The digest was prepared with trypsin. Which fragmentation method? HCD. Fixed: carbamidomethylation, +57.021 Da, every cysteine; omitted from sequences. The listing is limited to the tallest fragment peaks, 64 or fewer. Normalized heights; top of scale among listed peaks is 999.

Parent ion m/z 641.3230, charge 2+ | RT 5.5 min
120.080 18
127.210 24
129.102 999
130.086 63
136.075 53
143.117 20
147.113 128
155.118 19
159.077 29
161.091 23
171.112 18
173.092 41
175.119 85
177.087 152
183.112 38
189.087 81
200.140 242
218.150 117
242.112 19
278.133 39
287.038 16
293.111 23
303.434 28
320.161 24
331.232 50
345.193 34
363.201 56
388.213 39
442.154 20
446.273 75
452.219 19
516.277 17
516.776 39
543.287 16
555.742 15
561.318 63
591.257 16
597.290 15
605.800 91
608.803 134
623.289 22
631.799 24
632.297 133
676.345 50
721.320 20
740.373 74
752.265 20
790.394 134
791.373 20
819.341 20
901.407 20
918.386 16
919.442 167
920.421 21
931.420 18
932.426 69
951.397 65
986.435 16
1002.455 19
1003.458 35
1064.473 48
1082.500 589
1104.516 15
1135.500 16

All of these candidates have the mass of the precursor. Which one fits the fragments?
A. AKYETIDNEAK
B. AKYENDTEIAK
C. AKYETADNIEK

B, sequence AKYENDTEIAK.

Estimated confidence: 0.99
Assignments: y1 = 147.113, y2 = 218.150, y3 = 331.232, y5 = 561.318, y6 = 676.345, y7 = 790.394, y8 = 919.442, y9 = 1082.500, y10 2+ = 605.800, b2 = 200.140, b3 = 363.201, b6 = 721.320, b8 = 951.397, b9 = 1064.473, y1-H2O = 129.102, y1-NH3 = 130.086, y10-NH3 2+ = 597.290, b2-NH3 = 183.112, b3-H2O = 345.193, int. YE = 293.111, imm(Y) = 136.075